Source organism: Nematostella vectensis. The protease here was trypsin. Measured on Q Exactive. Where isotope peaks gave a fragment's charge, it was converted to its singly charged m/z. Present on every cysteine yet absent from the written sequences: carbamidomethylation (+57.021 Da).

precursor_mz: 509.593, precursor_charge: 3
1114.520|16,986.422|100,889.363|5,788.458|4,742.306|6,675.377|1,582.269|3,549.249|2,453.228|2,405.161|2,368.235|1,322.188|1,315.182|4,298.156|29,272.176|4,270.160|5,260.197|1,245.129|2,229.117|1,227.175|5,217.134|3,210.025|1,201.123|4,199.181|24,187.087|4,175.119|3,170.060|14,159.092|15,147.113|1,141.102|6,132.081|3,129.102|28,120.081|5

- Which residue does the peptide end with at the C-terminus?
  R = arginine.

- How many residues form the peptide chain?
  11 amino acid residues.

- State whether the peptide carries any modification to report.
  No reportable modification.

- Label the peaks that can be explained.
  175.119 (y1 +R), 322.188 (y2 +F), 453.228 (y3 +M), 582.269 (y4 +E), 742.306 (y5 +C), 889.363 (y6 +F), 986.422 (y7 +P), 1114.520 (y8 +K), 227.175 (b2 +IL), 549.249 (y8-NH3²⁺), 199.181 (a2), 217.134 (internal PF-CO), 245.129 (internal PF), 315.182 (internal WK), 405.161 (internal PFC), 120.081 (imm F), 159.092 (imm W)

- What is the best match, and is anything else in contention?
  * ILWKPFCEMFR (confidence 99%)

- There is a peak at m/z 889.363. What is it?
  You are looking at y6 at m/z 889.363, which corresponds to the last 6 residues (FCEMFR), charge 1+.

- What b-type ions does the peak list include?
  b2.